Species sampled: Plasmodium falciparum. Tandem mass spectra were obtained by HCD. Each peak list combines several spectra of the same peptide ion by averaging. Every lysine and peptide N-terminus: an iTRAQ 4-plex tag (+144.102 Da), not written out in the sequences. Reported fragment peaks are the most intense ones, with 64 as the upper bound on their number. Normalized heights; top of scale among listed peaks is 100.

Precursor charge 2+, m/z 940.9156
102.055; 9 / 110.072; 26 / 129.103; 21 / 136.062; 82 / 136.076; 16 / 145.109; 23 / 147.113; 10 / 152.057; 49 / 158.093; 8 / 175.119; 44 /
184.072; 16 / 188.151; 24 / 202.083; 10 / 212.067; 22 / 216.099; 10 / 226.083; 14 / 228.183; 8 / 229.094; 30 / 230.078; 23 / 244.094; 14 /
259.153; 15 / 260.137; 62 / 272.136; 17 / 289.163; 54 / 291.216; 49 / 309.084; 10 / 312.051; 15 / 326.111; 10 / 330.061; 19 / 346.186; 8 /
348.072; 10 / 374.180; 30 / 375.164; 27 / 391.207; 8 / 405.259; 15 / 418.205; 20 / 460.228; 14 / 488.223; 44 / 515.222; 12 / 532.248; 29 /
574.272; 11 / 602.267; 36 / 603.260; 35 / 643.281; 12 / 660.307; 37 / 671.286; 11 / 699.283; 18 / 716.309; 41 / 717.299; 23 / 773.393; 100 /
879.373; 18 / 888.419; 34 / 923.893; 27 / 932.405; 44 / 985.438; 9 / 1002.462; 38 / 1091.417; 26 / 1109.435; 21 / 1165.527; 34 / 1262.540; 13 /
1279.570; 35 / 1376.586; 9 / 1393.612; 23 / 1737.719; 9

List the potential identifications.
DNNNNYNDIQNENR, 0.99

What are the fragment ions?
ion	m/z
immonium E	102.055
immonium Y	136.076
tag ion	145.109
y1-NH3	158.093
y1	175.119
int(ND-CO)	202.083
int(NE-CO)	216.099
int(NE-H2O)	226.083
int(NN)	229.094
int(ND)	230.078
int(NE)	244.094
b1	260.137
y2-NH3	272.136
y2	289.163
a2	346.186
b2	374.180
y3	418.205
a3	460.228
b3	488.223
y4-NH3	515.222
y4	532.248
a4	574.272
b4	602.267
y5-NH3	643.281
y5	660.307
b5-NH3	699.283
b5	716.309
y6	773.393
b6	879.373
y7	888.419
precursor-NH3^2	932.405
y8-NH3	985.438
y8	1002.462
b8-NH3	1091.417
y9	1165.527
y10-NH3	1262.540
y10	1279.570
y11-NH3	1376.586
y11	1393.612